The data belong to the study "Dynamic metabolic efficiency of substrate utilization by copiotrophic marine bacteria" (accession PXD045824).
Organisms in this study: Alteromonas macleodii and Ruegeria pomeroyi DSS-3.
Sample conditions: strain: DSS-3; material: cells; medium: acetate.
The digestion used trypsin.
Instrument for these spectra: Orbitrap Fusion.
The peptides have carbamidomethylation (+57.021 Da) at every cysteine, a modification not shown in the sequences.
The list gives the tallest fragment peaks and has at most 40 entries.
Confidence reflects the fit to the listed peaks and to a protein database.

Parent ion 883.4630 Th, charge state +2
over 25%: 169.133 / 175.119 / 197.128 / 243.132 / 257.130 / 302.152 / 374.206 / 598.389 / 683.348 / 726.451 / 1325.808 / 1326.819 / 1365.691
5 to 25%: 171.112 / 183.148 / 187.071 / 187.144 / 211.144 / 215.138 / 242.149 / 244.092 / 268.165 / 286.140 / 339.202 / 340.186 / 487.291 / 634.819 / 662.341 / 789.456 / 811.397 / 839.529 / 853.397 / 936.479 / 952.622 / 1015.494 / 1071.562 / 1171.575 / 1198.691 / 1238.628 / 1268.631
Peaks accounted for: 175.119 is y1 +R; 811.397 is y6; 1015.494 is y8 +GF; 1171.575 is y10 +GV; 1268.631 is y11 +P; 634.819 is y11++; 1365.691 is y12 +P; 683.348 is y12++; 171.112 is b2 +GL; 302.152 is b3 +M
Top hit: GLMVPPGVGFVFFNER
Estimated confidence: 90%
Next best: nothing close
Modified residues: none; Monoisotopic mass: 1764.9021 Da; Mass error: +5.3 ppm; Explained intensity: 39%; Bond coverage: 8 of 15; Protein: Serine--glyoxylate transaminase, putative (SPO3029, Q5LP23); Precursor neutral mass: 1764.911 Da
Probably co-isolated: LEPVPLYLIGAPLQIK, 2+, precursor 882.54. Ions: 243.132 is b2; 340.186 is b3; 598.389 is y5; 726.451 is y7; 839.529 is y8; 1325.808 is y12